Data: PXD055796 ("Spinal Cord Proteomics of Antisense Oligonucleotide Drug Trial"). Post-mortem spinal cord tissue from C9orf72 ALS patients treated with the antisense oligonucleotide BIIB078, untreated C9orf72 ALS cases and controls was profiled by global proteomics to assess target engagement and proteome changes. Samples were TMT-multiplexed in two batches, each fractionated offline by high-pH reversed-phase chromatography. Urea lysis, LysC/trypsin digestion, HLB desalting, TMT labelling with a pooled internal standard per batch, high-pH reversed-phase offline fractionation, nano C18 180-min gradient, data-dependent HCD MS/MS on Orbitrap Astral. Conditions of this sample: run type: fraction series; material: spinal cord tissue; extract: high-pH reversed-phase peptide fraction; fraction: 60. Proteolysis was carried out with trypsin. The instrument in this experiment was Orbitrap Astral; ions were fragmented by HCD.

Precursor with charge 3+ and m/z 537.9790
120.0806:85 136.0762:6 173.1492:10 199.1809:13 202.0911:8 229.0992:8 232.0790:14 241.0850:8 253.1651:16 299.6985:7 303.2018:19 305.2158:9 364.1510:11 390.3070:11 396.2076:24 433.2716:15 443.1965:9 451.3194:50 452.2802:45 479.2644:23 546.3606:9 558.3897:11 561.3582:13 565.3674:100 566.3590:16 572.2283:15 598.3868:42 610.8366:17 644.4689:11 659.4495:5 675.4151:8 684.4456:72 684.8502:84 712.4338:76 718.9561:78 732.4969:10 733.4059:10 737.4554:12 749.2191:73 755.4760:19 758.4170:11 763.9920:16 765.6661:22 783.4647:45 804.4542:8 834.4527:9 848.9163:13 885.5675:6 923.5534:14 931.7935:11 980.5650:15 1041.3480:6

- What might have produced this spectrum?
    (tmtpro)-FLFAAC(cam)FK(tmtpro) - confident

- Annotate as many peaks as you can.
  120.0806 immonium F
299.6985 y2²⁺
305.2158 tag ion
451.3194 y1
452.2802 b1
565.3674 b2
598.3868 y2
684.4456 a3
712.4338 b3
755.4760 a4
758.4170 y3
783.4647 b4

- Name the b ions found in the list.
  b1, b2, b3 and b4.